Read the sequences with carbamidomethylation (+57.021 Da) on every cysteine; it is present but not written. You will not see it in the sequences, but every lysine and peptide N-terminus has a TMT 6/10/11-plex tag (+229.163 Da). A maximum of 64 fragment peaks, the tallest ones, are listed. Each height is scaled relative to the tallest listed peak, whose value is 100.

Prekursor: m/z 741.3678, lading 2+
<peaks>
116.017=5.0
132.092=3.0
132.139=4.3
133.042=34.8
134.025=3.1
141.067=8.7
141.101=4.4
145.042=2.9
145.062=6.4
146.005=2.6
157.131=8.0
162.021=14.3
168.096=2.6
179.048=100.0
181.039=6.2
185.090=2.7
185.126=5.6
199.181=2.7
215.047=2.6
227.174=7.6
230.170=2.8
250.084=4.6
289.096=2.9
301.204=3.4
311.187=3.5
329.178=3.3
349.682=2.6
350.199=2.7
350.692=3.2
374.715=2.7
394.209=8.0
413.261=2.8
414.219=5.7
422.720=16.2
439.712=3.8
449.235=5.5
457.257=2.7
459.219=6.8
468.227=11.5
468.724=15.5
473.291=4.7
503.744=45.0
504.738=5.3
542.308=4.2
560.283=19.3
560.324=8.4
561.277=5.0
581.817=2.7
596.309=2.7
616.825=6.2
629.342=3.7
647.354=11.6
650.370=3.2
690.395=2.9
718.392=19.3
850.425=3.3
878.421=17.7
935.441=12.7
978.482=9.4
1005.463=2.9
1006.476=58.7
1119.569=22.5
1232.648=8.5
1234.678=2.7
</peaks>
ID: AATSSACGALIAC 0.99
PTMs: only the fixed ones | Molecular formula: C57[13C]4H105N16[15N]O21S2 | Calculated mass: 1480.7217 Da | Precursor error: -0.4 ppm | Share of listed intensity explained: 57% | Neutral mass: 1480.721 Da | Peptide ends: one end was not made by the enzyme
Assignments: y1 (179.048), b9 (1006.476), immonium C(cam) (133.042), b10 (1119.569), b6 (718.392), b7 (878.421), b8 (935.441), b5 (647.354), a9 (978.482), b11 (1232.648), b4 (560.324), int. LI (227.174), int. AL (185.126), b3 (473.291), y2 (250.084), b4-H2O (542.308), b5-H2O (629.342), b1 (301.204), a7 (850.425), a6 (690.395), int. ACG (289.096), whole tag (230.170), int. LI-CO (199.181)

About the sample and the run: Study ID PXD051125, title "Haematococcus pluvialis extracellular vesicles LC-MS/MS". The proteins had been digested by trypsin.